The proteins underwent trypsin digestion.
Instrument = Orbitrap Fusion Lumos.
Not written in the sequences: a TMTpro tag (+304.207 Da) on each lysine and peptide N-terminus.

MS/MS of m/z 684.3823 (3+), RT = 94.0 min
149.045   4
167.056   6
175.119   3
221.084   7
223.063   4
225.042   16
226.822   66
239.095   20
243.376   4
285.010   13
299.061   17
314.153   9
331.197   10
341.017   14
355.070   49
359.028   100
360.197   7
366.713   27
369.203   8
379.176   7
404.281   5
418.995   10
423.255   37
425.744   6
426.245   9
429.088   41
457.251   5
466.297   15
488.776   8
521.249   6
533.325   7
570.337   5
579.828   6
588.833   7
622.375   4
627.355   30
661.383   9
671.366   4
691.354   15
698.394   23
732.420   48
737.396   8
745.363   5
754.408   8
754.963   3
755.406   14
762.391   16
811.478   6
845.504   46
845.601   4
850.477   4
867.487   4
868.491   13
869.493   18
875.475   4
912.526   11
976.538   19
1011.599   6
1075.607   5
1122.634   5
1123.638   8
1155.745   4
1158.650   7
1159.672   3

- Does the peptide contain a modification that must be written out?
  Yes, this peptide has oxidation on M16.

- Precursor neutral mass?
  2050.125 Da, the result of (m/z minus 1.00728) times 3.

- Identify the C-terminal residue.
  That is arginine (R).

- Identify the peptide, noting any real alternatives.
  VEQALMVTIAGIAAGM[Oxidation]R - almost certain

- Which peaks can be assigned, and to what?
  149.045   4 [unknown]
167.056   6 [unknown]
175.119   3 [y1]
221.084   7 [unknown]
223.063   4 [unknown]
225.042   16 [unknown]
226.822   66 [unknown]
239.095   20 [unknown]
243.376   4 [unknown]
285.010   13 [unknown]
299.061   17 [unknown]
314.153   9 [unknown]
331.197   10 [unknown]
341.017   14 [unknown]
355.070   49 [unknown]
359.028   100 [unknown]
360.197   7 [unknown]
366.713   27 [unknown]
369.203   8 [unknown]
379.176   7 [y3]
404.281   5 [b1]
418.995   10 [unknown]
423.255   37 [unknown]
425.744   6 [unknown]
426.245   9 [unknown]
429.088   41 [unknown]
457.251   5 [y5-CH4SO]
466.297   15 [unknown]
488.776   8 [unknown]
521.249   6 [y5]
533.325   7 [b2]
570.337   5 [y6-CH4SO]
579.828   6 [unknown]
588.833   7 [unknown]
622.375   4 [unknown]
627.355   30 [y7-CH4SO]
661.383   9 [b3]
671.366   4 [unknown]
691.354   15 [y7]
698.394   23 [y8-CH4SO]
732.420   48 [b4]
737.396   8 [unknown]
745.363   5 [y8-NH3]
754.408   8 [unknown]
754.963   3 [unknown]
755.406   14 [unknown]
762.391   16 [y8]
811.478   6 [y9-CH4SO]
845.504   46 [b5]
845.601   4 [unknown]
850.477   4 [unknown]
867.487   4 [unknown]
868.491   13 [unknown]
869.493   18 [unknown]
875.475   4 [y9]
912.526   11 [y10-CH4SO]
976.538   19 [b6]
1011.599   6 [y11-CH4SO]
1075.607   5 [b7]
1122.634   5 [unknown]
1123.638   8 [unknown]
1155.745   4 [unknown]
1158.650   7 [b8-H2O]
1159.672   3 [unknown]

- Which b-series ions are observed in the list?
  b1, b2, b3, b4, b5, b6 and b7.